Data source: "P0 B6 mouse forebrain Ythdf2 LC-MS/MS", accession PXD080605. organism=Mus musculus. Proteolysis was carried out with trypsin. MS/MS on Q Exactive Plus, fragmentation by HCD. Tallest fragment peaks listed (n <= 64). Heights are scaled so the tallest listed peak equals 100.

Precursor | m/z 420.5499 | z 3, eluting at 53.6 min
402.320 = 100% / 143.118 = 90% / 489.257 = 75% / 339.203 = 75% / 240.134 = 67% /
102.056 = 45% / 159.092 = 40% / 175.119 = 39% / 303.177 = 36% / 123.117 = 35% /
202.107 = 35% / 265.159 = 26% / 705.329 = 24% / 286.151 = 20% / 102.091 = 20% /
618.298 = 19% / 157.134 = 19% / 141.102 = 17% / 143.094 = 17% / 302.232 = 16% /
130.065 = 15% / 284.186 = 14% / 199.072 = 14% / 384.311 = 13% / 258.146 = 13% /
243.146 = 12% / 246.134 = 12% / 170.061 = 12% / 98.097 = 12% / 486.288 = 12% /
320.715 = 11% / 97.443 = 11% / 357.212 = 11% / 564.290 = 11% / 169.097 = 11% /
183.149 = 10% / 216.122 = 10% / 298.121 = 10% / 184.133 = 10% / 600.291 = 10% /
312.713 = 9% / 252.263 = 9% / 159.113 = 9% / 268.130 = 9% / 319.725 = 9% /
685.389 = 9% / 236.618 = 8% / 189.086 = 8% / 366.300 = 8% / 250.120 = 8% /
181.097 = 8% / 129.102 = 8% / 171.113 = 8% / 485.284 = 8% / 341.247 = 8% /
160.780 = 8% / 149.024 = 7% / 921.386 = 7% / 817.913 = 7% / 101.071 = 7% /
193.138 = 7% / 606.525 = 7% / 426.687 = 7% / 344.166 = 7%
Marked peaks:
175.119,y1
303.177,y2
489.257,y3
618.298,y4
705.329,y5
171.113,b1
258.146,b2
357.212,b3
286.151,y2-NH3
236.618,y3-NH3^2+
600.291,y4-H2O
344.166,y5-H2O^2+
240.134,b2-H2O
339.203,b3-H2O
143.118,a1
189.086,internal TS
101.071,immonium Q
102.056,immonium E
159.092,immonium W
Best hit: [+57.0215]-LSVPTSEWQR [very likely]
Monoisotopic mass: 1258.6306 Da | Intensity explained: 48% | Bonds covered: 8 of 9 | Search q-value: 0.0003 | Precursor neutral mass: 1258.628 Da